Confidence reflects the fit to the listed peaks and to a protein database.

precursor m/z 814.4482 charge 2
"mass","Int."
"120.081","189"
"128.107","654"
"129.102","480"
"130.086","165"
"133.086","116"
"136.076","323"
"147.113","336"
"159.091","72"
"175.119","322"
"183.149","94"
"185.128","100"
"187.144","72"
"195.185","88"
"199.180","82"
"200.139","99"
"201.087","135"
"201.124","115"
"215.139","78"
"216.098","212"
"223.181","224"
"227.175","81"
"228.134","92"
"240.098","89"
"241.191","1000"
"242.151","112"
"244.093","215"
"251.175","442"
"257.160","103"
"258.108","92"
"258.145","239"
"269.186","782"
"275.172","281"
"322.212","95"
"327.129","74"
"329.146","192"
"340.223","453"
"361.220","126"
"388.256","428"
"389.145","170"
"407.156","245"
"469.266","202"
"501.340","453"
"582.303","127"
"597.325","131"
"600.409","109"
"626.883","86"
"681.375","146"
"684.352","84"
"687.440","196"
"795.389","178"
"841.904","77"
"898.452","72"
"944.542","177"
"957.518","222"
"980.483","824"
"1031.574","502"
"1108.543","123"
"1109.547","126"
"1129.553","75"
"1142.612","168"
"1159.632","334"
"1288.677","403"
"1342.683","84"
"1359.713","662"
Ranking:
1. (ac)-LLAEQSEQSVLLQK 0.75
Neutral mass: 1626.882 Da
Fragment matches: 241.191 a2; 269.186 b2; 1359.713 y12; 128.107 a1; 1031.574 y9; 129.102 y1-H2O; 340.223 b3; 501.340 y4; 251.175 b2-H2O; 388.256 y3; 1288.677 y11; 147.113 y1; 1159.632 y10; 275.172 y2; 258.145 y2-NH3; 216.098 internal QS; 469.266 b4; 687.440 y6; 329.146 internal AEQ; 795.389 b7-H2O; 944.542 y8; 1142.612 y10-NH3; 130.086 y1-NH3; 201.087 internal AE; 597.325 b5; 1109.547 b10-H2O; 242.151 internal LQ; 600.409 y5; 257.160 y2-H2O; 185.128 internal LA; 322.212 b3-H2O; 258.108 internal EQ; 240.098 internal EQ-H2O; 1342.683 y12-NH3; 684.352 b6; 199.180 internal LL-CO; 227.175 internal LL

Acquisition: The sample comes from Drosophila melanogaster. Recorded for this sample: strain: S2R+; material: cells; genotype: control knockdown (lacZ dsRNA). Digest: trypsin. Measured on Q Exactive Plus (HCD).